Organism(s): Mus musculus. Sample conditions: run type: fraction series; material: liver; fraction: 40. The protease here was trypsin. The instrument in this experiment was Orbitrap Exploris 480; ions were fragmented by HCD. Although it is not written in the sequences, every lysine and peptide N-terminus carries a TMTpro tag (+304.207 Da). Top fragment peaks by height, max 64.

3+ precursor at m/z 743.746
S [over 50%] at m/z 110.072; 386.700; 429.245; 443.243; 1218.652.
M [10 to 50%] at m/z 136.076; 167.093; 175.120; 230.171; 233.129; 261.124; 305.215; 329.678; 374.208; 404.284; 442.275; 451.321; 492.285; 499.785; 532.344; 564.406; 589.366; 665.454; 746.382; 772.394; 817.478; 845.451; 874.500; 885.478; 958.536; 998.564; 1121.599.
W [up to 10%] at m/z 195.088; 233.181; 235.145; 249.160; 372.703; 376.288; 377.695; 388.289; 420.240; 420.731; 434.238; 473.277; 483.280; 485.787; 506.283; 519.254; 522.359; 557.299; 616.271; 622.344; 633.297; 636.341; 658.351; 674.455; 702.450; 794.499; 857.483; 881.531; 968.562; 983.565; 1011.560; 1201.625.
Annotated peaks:
y1 175.120
y4 519.254
y5 633.297
y6 746.382
y7 845.451
y8 958.536
y9 1121.599
y10 1218.652
b1 404.284
b2 532.344
b3 589.366
b4 702.450
b5 817.478
b6 874.500
b7 1011.560
b7^2+ 506.283
b9^2+ 636.341
y5-NH3 616.271
y10-NH3 1201.625
a1 376.288
a4 674.455
a7 983.565
int(PYI) 374.208
int(PYIV) 473.277
immonium H 110.072
immonium Y 136.076
cleaved tag 305.215
Leading candidate: VQGIDGHPYIVLNNTER, probable
Molecular formula: C92[13C]7H158N26[15N]2O30; Intensity explained: 43%; Cleavages seen: 14 of 16; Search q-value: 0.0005; Protein: Cingulin-like protein 1 (Cgnl1, Q6AW69); Residues: 46-62; Taxon: Mus musculus; Neutral mass: 2228.216 Da